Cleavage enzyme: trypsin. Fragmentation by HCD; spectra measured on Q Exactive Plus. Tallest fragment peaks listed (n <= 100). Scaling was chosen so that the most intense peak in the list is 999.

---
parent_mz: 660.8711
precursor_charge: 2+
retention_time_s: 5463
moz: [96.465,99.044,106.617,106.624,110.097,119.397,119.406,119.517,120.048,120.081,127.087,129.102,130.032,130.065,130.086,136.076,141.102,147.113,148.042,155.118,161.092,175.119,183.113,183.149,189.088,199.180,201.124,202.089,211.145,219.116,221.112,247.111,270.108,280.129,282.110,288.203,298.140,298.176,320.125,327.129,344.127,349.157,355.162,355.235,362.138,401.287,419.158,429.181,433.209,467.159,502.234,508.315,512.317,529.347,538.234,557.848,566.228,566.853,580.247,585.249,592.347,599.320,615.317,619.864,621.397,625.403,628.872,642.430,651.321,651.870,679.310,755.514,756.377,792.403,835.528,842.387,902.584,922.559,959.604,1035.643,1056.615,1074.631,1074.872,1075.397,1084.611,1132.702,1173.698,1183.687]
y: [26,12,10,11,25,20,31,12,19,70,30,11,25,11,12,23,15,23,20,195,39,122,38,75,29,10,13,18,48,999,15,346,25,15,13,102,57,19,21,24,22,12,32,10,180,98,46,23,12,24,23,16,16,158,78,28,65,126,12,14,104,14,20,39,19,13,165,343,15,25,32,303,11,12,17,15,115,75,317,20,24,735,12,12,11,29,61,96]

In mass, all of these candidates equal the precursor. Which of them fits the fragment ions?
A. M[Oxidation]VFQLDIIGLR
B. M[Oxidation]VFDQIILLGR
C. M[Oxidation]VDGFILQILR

Answer: C, M[Oxidation]VDGFILQILR. Matches (b and y ions) = 5 for A, 4 for B and 16 for C.

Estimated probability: 99%
Matched peaks:
120.048,a1
120.081,immonium F
175.119,y1
183.113,b2-CH4SO
219.116,a2
247.111,b2
288.203,y2
298.140,b3-CH4SO
320.125,internal DGF
344.127,b3-H2O
355.162,b4-CH4SO
355.235,internal ILQ
362.138,b3
401.287,y3
419.158,b4
433.209,internal DGFI
512.317,y4-NH3
529.347,y4
538.234,a5
566.228,b5
615.317,b6-CH4SO
625.403,y5-NH3
628.872,prec-CH4SO²⁺
642.430,y5
651.321,a6
651.870,prec-H2O²⁺
679.310,b6
755.514,y6
792.403,b7
902.584,y7
959.604,y8
1056.615,y9-H2O
1074.631,y9
1173.698,y10